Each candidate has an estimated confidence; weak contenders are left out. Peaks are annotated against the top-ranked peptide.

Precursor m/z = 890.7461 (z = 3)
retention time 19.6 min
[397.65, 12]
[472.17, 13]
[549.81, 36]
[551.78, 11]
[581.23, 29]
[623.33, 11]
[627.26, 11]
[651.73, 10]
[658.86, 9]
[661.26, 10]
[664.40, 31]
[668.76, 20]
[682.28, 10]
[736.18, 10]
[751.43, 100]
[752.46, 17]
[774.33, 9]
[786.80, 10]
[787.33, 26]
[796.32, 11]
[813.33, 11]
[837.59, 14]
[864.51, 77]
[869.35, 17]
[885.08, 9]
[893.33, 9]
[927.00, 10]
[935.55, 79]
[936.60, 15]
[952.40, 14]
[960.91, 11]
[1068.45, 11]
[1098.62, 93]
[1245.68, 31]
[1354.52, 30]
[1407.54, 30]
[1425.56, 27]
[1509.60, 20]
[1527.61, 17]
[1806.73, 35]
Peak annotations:
751.43  y7
1098.62  y10
935.55  y9
864.51  y8
549.81  y10²⁺
1806.73  b16
1245.68  y11
664.40  y6
1407.54  b13-H2O
1354.52  b12
581.23  b4
1425.56  b13
796.32  b6
1068.45  b9
682.28  b5
658.86  y12²⁺
893.33  b7-NH3
885.08  precursor-NH3³⁺
Potential peptides:
1) FQSW[Dioxidation]TNNGTNGDAFYAISSFVIAK (prob. 35%)
Neutral mass: 2669.216 Da

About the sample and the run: Protein digestion was performed with trypsin. Measured on timsTOF Pro (CID).